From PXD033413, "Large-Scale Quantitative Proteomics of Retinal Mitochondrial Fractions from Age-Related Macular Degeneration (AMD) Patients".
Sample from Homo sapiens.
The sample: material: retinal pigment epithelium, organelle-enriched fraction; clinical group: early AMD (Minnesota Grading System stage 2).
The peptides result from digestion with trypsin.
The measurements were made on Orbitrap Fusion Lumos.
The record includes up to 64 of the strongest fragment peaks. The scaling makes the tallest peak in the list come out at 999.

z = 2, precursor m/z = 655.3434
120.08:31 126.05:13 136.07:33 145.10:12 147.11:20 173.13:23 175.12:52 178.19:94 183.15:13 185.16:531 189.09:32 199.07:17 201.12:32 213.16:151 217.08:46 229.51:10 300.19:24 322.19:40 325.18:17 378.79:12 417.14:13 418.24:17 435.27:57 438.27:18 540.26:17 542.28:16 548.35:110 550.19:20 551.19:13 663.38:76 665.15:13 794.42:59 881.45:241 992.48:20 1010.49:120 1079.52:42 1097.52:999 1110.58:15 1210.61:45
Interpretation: VISESMDILFR
P(correct): 99%
Chemical formula: C58H96N14O18S; Precursor mass error: -1.9 ppm; Explained intensity: 89%; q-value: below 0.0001; From protein: Ufm1-specific protease 2 (UFSP2, Q9NUQ7); Position in protein: 2-12; Protein's organism: Homo sapiens; Observed mass: 1308.672 Da
Peaks accounted for: [(175.12, "y1"), (322.19, "y2"), (435.27, "y3"), (548.35, "y4"), (663.38, "y5"), (794.42, "y6"), (881.45, "y7"), (1010.49, "y8"), (1097.52, "y9"), (1210.61, "y10"), (213.16, "b2"), (300.19, "b3"), (418.24, "y3-NH3"), (992.48, "y8-H2O"), (1079.52, "y9-H2O"), (540.26, "y9-H2O^2"), (185.16, "a2"), (173.13, "int. IS-CO"), (189.09, "int. SE-CO"), (199.07, "int. SE-H2O"), (201.12, "int. IS"), (217.08, "int. SE"), (120.08, "immonium F")]